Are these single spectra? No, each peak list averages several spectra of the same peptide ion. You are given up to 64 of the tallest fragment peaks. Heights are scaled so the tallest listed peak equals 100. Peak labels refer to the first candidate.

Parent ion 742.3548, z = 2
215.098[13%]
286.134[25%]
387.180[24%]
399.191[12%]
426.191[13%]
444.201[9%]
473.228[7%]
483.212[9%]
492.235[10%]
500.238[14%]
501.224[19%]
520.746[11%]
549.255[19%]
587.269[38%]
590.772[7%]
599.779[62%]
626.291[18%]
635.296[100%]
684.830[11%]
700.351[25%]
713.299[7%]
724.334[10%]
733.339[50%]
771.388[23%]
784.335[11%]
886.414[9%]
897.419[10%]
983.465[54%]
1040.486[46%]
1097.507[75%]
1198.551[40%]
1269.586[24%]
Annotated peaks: 215.10 b2, 286.13 b3, 387.18 b4, 399.19 y3, 426.19 b5-H2O, 444.20 b5, 473.23 a6, 483.21 b6-H2O, 492.24 y9++, 500.24 y4, 501.22 b6, 520.75 y10++, 549.26 y11++, 587.27 y5, 590.77 y12-H2O++, 599.78 y12++, 626.29 y13-H2O++, 635.30 y13++, 684.83 y14++, 700.35 y6, 713.30 b8, 733.34 precursor-H2O++, 771.39 y7, 784.34 b9, 886.41 y8, 897.42 b10, 983.47 y9, 1040.49 y10, 1097.51 y11, 1198.55 y12, 1269.59 y13
Possible peptides:
* DVATGGPDALSTHDK	99%
Mods: none
Chemical formula: C61H98N18O25
Calculated monoisotopic mass: 1482.6951 Da
Bonds covered: 12 of 14
Order not fixed by the main ion series: H13-K15

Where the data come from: The sample is from Zea mays. The data were collected using CID fragmentation.